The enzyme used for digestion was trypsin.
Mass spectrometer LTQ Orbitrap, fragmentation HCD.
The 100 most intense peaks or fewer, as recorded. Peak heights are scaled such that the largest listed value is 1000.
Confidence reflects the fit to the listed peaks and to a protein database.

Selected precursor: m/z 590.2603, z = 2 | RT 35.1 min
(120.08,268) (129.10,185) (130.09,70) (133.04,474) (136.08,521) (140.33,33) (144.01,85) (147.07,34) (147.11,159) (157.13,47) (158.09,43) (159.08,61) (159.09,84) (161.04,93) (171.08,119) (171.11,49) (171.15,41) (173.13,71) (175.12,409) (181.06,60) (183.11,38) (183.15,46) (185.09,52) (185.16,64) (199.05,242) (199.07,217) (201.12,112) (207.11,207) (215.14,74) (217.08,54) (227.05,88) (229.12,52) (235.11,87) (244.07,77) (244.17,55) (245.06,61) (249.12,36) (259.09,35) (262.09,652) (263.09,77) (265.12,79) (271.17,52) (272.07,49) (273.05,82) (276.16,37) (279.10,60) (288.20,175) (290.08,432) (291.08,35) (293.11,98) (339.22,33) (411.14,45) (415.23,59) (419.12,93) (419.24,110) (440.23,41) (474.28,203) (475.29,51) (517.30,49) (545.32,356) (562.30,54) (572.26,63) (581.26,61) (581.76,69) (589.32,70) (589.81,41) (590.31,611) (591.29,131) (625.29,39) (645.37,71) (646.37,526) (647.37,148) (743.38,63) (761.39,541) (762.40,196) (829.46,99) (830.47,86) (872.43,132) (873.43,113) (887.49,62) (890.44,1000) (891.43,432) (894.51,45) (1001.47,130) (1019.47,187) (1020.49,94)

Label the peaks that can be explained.
175.12  y1 +R
288.20  y2 +L
474.28  y3 +W
545.32  y4 +A
646.37  y5 +T
761.39  y6 +D
890.44  y7 +E
1019.47  y8 +E
290.08  b2 +C[Carbamidomethyl]E
419.12  b3 +E
158.09  y1-NH3
271.17  y2-NH3
743.38  y6-H2O
872.43  y7-H2O
1001.47  y8-H2O
272.07  b2-H2O
133.04  a1
262.09  a2
581.26  prec-H2O++
199.07  internal-DT-H2O
217.08  internal-DT
259.09  internal-EE
159.09  immonium W
263.09  a2 13C
475.29  y3 13C
581.76  prec-H2O++ 13C
647.37  y5 13C
762.40  y6 13C
873.43  y7-H2O 13C
891.43  y7 13C

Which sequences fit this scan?
C[Carbamidomethyl]EEDTAWLR
Confidence: firm

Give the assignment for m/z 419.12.
The ion observed at m/z 419.12 is b3. It represents the first 3 residues (CEE), charge 1+.

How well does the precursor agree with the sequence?
Compared with the calculated m/z (590.2586), the error amounts to +2.9 ppm.

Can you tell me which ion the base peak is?
That peak, m/z 890.44, is y7: the last 7 residues (EDTAWLR), charge 1+.

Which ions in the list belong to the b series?
b2 and b3.